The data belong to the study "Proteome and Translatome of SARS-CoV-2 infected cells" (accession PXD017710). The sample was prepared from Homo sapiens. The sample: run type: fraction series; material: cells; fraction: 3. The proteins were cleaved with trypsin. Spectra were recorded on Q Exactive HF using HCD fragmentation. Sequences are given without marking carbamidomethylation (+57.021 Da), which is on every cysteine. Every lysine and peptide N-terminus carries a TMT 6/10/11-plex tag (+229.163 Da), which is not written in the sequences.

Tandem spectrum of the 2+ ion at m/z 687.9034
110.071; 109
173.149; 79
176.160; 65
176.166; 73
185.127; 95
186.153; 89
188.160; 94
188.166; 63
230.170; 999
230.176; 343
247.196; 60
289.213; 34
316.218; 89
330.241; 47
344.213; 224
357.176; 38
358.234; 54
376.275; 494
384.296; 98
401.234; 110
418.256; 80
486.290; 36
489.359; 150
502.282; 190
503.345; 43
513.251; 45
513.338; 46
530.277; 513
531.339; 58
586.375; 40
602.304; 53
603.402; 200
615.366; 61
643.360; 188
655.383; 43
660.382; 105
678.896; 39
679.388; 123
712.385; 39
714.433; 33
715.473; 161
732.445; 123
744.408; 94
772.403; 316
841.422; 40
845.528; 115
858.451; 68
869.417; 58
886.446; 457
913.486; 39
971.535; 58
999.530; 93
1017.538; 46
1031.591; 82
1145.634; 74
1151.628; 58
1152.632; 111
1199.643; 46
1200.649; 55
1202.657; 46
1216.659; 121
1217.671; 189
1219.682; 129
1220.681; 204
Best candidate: NGELENIK 0.99
Mods: only the fixed ones
Elemental formula: C54[13C]8H105N13[15N]2O19
Share of listed intensity explained: 62%
Cleavages seen: 7 of 7
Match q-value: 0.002
Protein: Platelet-activating factor acetylhydrolase IB subunit alpha2 (PAFAH1B2, P68402)
Protein positions: 87-94
Organism: Homo sapiens
Interpreted peaks: cleaved tag at 230.170 | b3 at 530.277 | y1 at 376.275 | b6 at 886.446 | b5 at 772.403 | b1 at 344.213 | y3 at 603.402 | a3 at 502.282 | b4 at 643.360 | y2 at 489.359 | prec-NH3++ at 679.388 | y4 at 732.445 | y5 at 845.528 | b2 at 401.234 | a5 at 744.408 | b7 at 999.530 | a1 at 316.218 | y7 at 1031.591 | a6 at 858.451 | a4 at 615.366 | b6-NH3 at 869.417 | a7 at 971.535 | b3-NH3 at 513.251 | y3-NH3 at 586.375 | prec-H2O++ at 678.896 | internal-LEN at 357.176 | y4-H2O at 714.433